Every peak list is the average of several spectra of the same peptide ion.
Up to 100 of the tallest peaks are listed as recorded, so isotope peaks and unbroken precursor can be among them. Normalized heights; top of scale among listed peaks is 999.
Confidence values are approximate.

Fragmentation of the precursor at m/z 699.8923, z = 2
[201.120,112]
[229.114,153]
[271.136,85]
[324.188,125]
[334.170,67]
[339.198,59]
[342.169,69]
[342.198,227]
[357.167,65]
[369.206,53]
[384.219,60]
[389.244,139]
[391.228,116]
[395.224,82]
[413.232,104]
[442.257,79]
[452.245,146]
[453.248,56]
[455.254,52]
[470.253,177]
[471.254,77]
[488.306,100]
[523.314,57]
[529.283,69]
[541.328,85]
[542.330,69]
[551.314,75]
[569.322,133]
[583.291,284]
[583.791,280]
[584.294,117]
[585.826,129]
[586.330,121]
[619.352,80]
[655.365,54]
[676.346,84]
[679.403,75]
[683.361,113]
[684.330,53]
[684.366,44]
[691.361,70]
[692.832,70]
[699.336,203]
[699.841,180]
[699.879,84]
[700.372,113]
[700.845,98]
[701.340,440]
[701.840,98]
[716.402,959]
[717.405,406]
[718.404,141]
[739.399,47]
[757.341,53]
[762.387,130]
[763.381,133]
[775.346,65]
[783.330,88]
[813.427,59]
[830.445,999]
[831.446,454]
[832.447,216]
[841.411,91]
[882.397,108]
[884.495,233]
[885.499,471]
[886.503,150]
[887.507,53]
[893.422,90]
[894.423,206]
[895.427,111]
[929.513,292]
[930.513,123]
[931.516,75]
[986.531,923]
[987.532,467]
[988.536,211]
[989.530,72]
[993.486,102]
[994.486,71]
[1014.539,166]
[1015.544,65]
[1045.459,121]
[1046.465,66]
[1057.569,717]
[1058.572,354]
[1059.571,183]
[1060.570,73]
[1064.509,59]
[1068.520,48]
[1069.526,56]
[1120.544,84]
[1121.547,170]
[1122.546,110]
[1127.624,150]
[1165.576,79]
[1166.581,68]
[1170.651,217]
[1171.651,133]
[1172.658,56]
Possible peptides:
- EVLAGVNPMVITR (secure, 99%)
Formula: C61H107N17O18S; Explained intensity: 66%; Bonds covered: 9 of 12
Labelled peaks: 201.120 a2, 229.114 b2, 271.136 GVN internal, 324.188 b3-H2O, 342.169 AGVN internal, 342.198 b3, 389.244 y3, 395.224 b4-H2O, 413.232 b4, 442.257 a5, 452.245 b5-H2O, 453.248 b5-H2O isotope, 470.253 b5, 471.254 b5 isotope, 488.306 y4, 529.283 y10^2+, 541.328 a6, 551.314 b6-H2O, 569.322 b6, 585.826 y11^2+, 586.330 y11^2+ isotope, 619.352 y5, 655.365 a7, 683.361 b7, 684.366 b7 isotope, 691.361 parent-NH3^2+, 699.879 parent^2+, 700.372 parent^2+ isotope, 716.402 y6, 717.405 y6 isotope, 718.404 y6 2nd isotope, 763.381 b8-NH3, 813.427 y7-NH3, 830.445 y7, 831.446 y7 isotope, 832.447 y7 2nd isotope, 894.423 b9-NH3, 895.427 b9-NH3 isotope, 929.513 y8, 930.513 y8 isotope, 931.516 y8 2nd isotope, 986.531 y9, 987.532 y9 isotope, 988.536 y9 2nd isotope, 989.530 y9 3rd isotope, 993.486 b10-NH3, 994.486 b10-NH3 isotope, 1057.569 y10, 1058.572 y10 isotope, 1059.571 y10 2nd isotope, 1060.570 y10 3rd isotope, 1170.651 y11, 1171.651 y11 isotope, 1172.658 y11 2nd isotope

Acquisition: Organism(s): Zea mays. The data were collected using CID fragmentation.